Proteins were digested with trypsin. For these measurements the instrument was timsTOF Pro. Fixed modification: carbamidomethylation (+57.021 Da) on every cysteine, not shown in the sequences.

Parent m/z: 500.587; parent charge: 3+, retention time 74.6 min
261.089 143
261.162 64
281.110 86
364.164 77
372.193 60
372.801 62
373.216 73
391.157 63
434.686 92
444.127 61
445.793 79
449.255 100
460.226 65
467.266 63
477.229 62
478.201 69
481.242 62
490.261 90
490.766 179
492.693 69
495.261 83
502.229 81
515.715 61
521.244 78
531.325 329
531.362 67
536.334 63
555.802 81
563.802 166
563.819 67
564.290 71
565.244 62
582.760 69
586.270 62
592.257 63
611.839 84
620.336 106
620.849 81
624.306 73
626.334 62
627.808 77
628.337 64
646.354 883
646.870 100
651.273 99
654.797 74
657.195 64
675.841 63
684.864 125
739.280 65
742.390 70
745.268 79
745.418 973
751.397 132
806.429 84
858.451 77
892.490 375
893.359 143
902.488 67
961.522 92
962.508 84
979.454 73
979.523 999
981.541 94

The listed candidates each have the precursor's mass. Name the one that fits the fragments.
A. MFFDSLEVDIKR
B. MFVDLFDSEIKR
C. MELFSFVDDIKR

Final answer: C, MELFSFVDDIKR. For the b and y ions, the match counts are 2 for A, 1 for B and 12 for C.

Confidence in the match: fairly confident, 90%
Annotation: 531.325: y4; 646.354: y5; 745.418: y6; 373.216: y6^2; 892.490: y7; 979.523: y8; 490.261: y8^2; 563.802: y9^2; 620.336: y10^2; 684.864: y11^2; 261.089: b2; 521.244: b4; 628.337: y5-H2O; 961.522: y8-H2O; 962.508: y8-NH3; 611.839: y10-NH3^2; 261.162: int. LF; 481.242: int. FSFV; 495.261: int. LFSF